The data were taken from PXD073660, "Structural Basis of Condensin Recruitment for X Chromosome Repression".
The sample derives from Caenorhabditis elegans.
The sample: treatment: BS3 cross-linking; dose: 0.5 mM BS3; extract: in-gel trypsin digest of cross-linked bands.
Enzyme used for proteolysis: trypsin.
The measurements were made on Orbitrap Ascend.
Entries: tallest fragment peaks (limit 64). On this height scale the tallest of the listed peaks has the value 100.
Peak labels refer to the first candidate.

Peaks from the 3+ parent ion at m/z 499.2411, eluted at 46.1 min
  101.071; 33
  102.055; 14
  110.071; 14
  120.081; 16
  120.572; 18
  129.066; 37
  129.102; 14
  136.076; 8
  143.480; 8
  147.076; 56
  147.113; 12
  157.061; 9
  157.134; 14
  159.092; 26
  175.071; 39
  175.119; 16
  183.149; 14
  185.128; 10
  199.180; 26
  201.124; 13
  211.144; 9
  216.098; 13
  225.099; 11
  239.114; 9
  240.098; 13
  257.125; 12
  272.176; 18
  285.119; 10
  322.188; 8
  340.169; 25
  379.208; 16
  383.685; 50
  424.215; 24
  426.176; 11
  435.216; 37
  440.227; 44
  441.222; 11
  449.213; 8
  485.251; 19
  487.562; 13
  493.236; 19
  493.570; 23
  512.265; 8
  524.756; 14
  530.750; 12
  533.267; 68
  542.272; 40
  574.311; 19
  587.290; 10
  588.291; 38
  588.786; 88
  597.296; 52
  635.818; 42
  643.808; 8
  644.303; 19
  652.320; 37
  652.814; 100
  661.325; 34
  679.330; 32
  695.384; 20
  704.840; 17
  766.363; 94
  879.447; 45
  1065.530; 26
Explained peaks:
| m/z | ion |
|---|---|
| 175.119 | y1 +R |
| 322.188 | y2 +F |
| 485.251 | y3 +Y |
| 679.330 | y4 +H(+57.02) |
| 340.169 | y4++ |
| 766.363 | y5 +S |
| 383.685 | y5++ |
| 879.447 | y6 +I |
| 440.227 | y6++ |
| 1065.530 | y7 +W |
| 533.267 | y7++ |
| 597.296 | y8++ +Q |
| 661.325 | y9++ +Q |
| 441.222 | y9+++ |
| 704.840 | y10++ +S |
| 175.071 | b2 +SS |
| 524.756 | y7-NH3++ |
| 588.291 | y8-H2O++ |
| 588.786 | y8-NH3++ |
| 652.320 | y9-H2O++ |
| 652.814 | y9-NH3++ |
| 157.061 | b2-H2O |
| 285.119 | b3-H2O |
| 147.076 | a2 |
| 493.236 | precursor-H2O+++ |
| 493.570 | precursor-NH3+++ |
| 201.124 | internal-IS |
| 216.098 | internal-SQ |
| 257.125 | internal-QQ |
| 101.071 | imm. Q |
| 110.071 | imm. H |
| 120.081 | imm. F |
| 136.076 | imm. Y |
| 159.092 | imm. W |
Peptide call: SSQQWISH(+57.02)YFR (leaning)
Precursor neutral mass: 1494.701 Da